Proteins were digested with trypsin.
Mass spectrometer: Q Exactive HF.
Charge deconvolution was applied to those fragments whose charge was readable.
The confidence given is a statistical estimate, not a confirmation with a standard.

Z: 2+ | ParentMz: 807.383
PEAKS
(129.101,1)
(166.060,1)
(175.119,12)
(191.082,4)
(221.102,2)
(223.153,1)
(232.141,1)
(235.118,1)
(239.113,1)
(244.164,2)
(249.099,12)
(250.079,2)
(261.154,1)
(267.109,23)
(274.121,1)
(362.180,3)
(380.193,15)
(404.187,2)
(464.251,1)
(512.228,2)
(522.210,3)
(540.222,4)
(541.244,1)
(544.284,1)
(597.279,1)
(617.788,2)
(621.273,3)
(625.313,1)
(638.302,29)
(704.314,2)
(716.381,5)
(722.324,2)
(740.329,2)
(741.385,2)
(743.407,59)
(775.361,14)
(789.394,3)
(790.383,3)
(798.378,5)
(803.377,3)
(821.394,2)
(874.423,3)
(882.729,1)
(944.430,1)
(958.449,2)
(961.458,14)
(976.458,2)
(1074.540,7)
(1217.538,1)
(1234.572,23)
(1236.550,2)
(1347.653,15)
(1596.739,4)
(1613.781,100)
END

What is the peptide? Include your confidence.
EHIC[Carbamidomethyl]LSVHPHNDR
Probability correct: 99%
Could also be: -

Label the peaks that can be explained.
y1 = 175.119, y3 = 404.187, y4 = 541.244, y5 = 638.302, y6 = 775.361, y7 = 874.423, y8 = 961.458, y9 = 1074.540, y10 = 1234.572, y10^2 = 617.788, y11 = 1347.653, b2 = 267.109, b3 = 380.193, b4 = 540.222, b6 = 740.329, b8 = 976.458, y5-NH3 = 621.273, y8-NH3 = 944.430, y10-NH3 = 1217.538, b2-H2O = 249.099, b3-H2O = 362.180, b4-H2O = 522.210, b6-H2O = 722.324, b7-H2O = 821.394, b8-H2O = 958.449, a2 = 239.113, a4 = 512.228, prec-H2O^2 = 798.378, HP internal = 235.118, IC[Carbamidomethyl] internal = 274.121